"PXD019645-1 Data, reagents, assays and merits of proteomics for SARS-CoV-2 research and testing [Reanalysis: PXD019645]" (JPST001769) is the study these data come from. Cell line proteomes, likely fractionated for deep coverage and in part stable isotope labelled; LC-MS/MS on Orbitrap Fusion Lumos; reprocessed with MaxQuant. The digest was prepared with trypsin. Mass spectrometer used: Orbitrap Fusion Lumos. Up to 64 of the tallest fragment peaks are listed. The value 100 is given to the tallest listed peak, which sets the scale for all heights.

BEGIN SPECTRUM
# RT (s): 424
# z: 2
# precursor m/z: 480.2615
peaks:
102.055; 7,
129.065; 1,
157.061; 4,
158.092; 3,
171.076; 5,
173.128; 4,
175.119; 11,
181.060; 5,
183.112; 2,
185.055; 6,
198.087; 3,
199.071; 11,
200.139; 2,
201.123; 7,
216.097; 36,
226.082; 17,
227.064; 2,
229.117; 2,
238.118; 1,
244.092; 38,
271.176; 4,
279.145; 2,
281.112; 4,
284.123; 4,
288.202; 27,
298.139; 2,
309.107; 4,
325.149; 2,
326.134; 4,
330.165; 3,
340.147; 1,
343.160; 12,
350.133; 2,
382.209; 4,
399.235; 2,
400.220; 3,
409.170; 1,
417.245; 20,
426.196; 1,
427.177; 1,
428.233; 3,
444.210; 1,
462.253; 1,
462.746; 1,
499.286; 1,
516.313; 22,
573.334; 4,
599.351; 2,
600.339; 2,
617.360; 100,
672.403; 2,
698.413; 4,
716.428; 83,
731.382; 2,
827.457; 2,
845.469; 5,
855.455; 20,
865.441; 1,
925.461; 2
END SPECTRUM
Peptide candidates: {"NEVTVELR": "almost certain, 99%"}
Modifications: none | Molecular formula: C40H70N12O15 | Share of listed intensity explained: 81% | Backbone bonds with an ion: 7 of 7 | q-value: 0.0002 | Residues the ladder does not order: none
Fragment ions:
102.055	immonium E
158.092	y1-NH3
173.128	int VT-CO
175.119	y1
183.112	int VT-H2O
201.123	int VT
216.097	a2
226.082	b2-H2O
227.064	b2-NH3
229.117	int EV
244.092	b2
271.176	y2-NH3
288.202	y2
325.149	b3-H2O
326.134	b3-NH3
330.165	int EVT
343.160	b3
399.235	y3-H2O
400.220	y3-NH3
417.245	y3
426.196	b4-H2O
427.177	b4-NH3
444.210	b4
499.286	y4-NH3
516.313	y4
599.351	y5-H2O
600.339	y5-NH3
617.360	y5
698.413	y6-H2O
716.428	y6
827.457	y7-H2O
845.469	y7